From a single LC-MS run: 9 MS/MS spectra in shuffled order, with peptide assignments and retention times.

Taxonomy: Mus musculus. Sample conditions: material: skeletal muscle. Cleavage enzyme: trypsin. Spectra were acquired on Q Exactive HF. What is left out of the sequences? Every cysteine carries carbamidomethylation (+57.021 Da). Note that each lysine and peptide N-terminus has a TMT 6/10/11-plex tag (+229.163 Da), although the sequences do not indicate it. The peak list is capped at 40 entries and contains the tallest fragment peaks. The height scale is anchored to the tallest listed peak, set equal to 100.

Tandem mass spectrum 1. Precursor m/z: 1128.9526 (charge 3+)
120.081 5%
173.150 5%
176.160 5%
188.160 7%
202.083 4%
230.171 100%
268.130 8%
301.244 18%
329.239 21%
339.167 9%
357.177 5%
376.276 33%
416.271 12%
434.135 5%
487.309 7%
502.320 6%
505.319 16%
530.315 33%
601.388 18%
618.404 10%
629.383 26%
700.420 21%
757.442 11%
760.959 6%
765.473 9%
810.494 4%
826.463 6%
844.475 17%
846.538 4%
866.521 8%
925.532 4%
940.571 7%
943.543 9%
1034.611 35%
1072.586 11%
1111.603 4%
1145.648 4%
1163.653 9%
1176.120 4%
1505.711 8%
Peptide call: VSNVAGSVECSADLFVKEPATFIEK
Est. probability: 99%
Assignments: 230.17: whole tag, 1034.61: y7, 376.28: y1, 530.32: b3, 629.38: b4, 329.24: b1, 700.42: b5, 301.24: a1, 601.39: a4, 844.48: b7, 505.32: y2, 416.27: b2, 757.44: b6, 1072.59: b9, 618.40: y3, 943.54: b8, 765.47: y4, 1163.65: y8, 866.52: y5, 1505.71: b13, 940.57: y12(2+), 487.31: y2-H2O, 826.46: b7-H2O, 502.32: a3, 760.96: y9(2+), 120.08: imm F, 434.14: internal CSAD, 1145.65: y8-H2O, 810.49: y10(2+), 925.53: b8-H2O, 1176.12: b18(2+), 202.08: internal SN, 1111.60: b17(2+)
tR = 86.8 min

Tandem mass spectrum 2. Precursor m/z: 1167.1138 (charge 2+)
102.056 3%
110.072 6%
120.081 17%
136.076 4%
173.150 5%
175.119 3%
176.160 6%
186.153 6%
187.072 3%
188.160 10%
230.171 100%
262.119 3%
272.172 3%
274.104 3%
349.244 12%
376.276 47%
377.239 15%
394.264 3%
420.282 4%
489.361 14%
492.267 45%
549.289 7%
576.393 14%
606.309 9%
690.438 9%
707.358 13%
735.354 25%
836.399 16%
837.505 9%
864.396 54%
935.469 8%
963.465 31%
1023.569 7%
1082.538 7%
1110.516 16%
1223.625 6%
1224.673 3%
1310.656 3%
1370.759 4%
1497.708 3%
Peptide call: FDGGEEVFLSGEFNSLK
Est. probability: 99%
Assignments: 230.17: whole tag, 864.40: b6, 376.28: y1, 492.27: b2, 963.47: b7, 735.35: b5, 120.08: imm F, 836.40: a6, 377.24: b1, 489.36: y2, 576.39: y3, 707.36: a5, 349.24: a1, 690.44: y4, 606.31: b4, 837.51: y5, 935.47: a7, 1023.57: y7, 549.29: b3, 1223.63: b9, 1370.76: y10, 274.10: internal SGE, 1310.66: b10, 262.12: internal FN, 187.07: internal GE, 102.06: imm E
tR = 85.1 min

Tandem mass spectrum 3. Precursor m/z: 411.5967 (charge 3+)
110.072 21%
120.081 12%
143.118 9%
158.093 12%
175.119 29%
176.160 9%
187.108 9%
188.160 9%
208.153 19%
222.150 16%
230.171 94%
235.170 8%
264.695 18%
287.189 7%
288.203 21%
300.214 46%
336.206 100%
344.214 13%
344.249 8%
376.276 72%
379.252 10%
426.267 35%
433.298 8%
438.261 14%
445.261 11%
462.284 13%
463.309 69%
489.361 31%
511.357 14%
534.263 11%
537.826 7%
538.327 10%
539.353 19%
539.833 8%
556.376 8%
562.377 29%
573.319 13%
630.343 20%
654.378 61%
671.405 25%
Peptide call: RGLDVSK
Est. probability: 85%
Runners-up: RGIDVSK (confidence 15%)
Mass alone cannot separate the I and L versions.
Assignments under the best match: 336.21: b4(2+), 230.17: whole tag, 376.28: y1, 463.31: y2, 654.38: b4-NH3, 426.27: b2-NH3, 562.38: y3, 671.41: b4, 539.35: b3-NH3, 222.15: b2(2+), 187.11: internal VS, 556.38: b3
tR = 26.1 min

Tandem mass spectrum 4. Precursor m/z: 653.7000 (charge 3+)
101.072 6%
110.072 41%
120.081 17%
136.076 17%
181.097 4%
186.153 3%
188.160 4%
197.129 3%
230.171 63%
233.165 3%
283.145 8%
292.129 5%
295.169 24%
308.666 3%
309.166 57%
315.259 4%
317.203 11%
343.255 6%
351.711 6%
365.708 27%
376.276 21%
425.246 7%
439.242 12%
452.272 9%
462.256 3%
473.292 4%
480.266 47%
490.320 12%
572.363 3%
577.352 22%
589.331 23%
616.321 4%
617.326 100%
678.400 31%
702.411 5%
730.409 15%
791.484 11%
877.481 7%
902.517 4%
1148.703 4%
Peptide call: SYHIFYQITSNK
Est. probability: 99%
Assignments: 617.33: b3, 230.17: whole tag, 309.17: b3(2+), 480.27: b2, 110.07: imm H, 678.40: y4, 365.71: b4(2+), 589.33: a3, 577.35: y3, 376.28: y1, 136.08: imm Y, 120.08: imm F, 730.41: b4, 439.24: b5(2+), 490.32: y2, 791.48: y5, 317.20: b1, 452.27: a2, 877.48: b5, 101.07: imm Q, 292.13: internal YQ, 702.41: a4, 902.52: y6-NH3, 473.29: y2-NH3, 462.26: b2-H2O
tR = 50.9 min

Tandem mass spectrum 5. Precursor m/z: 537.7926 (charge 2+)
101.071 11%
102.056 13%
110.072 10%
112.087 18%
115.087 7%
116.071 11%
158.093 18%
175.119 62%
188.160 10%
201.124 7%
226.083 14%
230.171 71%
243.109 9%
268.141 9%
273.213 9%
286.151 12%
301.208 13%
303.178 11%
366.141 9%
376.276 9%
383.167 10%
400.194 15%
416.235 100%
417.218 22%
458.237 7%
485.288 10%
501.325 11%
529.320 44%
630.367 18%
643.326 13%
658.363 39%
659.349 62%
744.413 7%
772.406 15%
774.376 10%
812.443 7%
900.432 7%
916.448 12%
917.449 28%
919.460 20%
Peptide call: ADLENQR
Est. probability: 99%
Assignments: 416.24: b2, 230.17: whole tag, 659.35: y5, 175.12: y1, 529.32: b3, 658.36: b4, 417.22: y3, 158.09: y1-NH3, 630.37: a4, 112.09: imm R-NH3, 772.41: b5, 400.19: y3-NH3, 301.21: b1, 102.06: imm E, 286.15: y2-NH3, 101.07: imm Q, 303.18: y2, 501.33: a3, 774.38: y6, 273.21: a1, 243.11: internal NQ, 744.41: a5
tR = 20.9 min

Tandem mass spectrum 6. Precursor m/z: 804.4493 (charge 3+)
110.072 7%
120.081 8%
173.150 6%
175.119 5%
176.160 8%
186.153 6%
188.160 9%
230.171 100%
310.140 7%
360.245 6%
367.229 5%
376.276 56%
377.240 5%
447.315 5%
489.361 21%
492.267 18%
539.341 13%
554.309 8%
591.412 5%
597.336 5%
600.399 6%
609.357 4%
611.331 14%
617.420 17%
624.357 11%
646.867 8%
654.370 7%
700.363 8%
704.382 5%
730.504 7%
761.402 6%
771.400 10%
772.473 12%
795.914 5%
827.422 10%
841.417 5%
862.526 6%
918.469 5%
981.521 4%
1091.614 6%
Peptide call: FDEKENVSNCIQLK
Est. probability: 99%
Assignments: 230.17: whole tag, 376.28: y1, 489.36: y2, 492.27: b2, 617.42: y3, 611.33: b6(2+), 120.08: imm F, 554.31: b5(2+), 730.50: y4, 761.40: b9(2+), 1091.61: y7, 600.40: y3-NH3, 704.38: b8(2+), 377.24: b1, 841.42: b10(2+)
tR = 55.1 min

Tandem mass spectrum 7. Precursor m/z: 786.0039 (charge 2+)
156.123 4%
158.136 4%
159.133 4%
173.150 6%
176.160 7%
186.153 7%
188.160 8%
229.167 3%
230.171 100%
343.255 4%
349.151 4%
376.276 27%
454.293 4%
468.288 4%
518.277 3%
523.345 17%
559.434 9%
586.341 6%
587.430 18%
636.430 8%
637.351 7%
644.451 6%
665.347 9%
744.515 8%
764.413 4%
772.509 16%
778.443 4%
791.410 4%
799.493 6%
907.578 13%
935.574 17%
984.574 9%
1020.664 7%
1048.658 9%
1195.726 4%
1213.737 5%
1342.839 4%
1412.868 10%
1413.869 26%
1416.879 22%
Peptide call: KGQYIFK
Est. probability: 99%
Assignments: 230.17: whole tag, 376.28: y1, 587.43: b1, 523.35: y2, 935.57: b4, 772.51: b3, 907.58: a4, 984.57: y6, 1048.66: b5, 559.43: a1, 636.43: y3, 744.52: a3, 1020.66: a5, 644.45: b2, 799.49: y4, 1195.73: b6, 468.29: b4(2+), 349.15: internal GQY
tR = 39.3 min

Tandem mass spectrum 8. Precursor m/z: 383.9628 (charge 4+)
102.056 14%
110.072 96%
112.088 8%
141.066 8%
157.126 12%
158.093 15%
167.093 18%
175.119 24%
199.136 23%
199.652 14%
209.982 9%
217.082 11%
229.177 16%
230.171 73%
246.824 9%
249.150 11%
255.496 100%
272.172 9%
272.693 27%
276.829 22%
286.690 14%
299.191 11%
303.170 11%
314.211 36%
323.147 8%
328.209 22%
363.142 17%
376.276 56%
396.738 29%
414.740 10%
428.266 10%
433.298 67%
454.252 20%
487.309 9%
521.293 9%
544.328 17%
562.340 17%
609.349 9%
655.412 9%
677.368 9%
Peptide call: RVSM(+15.99)HDEGK
Est. probability: 99%
Assignments: 110.07: imm H, 230.17: whole tag, 433.30: y2, 376.28: y1, 562.34: y3, 544.33: y3-H2O, 286.69: b3(2+), 102.06: imm E, 655.41: b4-CH4SO, 677.37: y4, 112.09: imm R-NH3
tR = 18.5 min

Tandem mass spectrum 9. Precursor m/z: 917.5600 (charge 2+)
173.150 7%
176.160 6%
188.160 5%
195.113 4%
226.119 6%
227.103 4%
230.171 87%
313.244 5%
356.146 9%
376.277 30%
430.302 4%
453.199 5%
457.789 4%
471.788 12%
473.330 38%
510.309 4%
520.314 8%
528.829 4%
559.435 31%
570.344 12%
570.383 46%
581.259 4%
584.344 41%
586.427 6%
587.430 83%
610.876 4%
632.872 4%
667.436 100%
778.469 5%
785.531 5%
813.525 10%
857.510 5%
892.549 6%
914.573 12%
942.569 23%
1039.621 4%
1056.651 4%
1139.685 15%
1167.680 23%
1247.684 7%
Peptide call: KPEEPQPPPK
Est. probability: 99%
Assignments: 667.44: y4, 230.17: whole tag, 587.43: b1, 570.38: y3, 584.34: b6(2+), 473.33: y2, 559.44: a1, 376.28: y1, 1167.68: b6, 942.57: b4, 1139.69: a6, 914.57: a4, 813.53: b3, 356.15: internal PEE, 520.31: b5(2+), 1247.68: y9, 892.55: y6, 226.12: internal PQ, 453.20: internal PEEP, 785.53: a3, 778.47: y5-NH3, 581.26: internal PEEPQ, 632.87: b7(2+), 195.11: internal PP, 227.10: internal PE, 1039.62: b5
tR = 28.3 min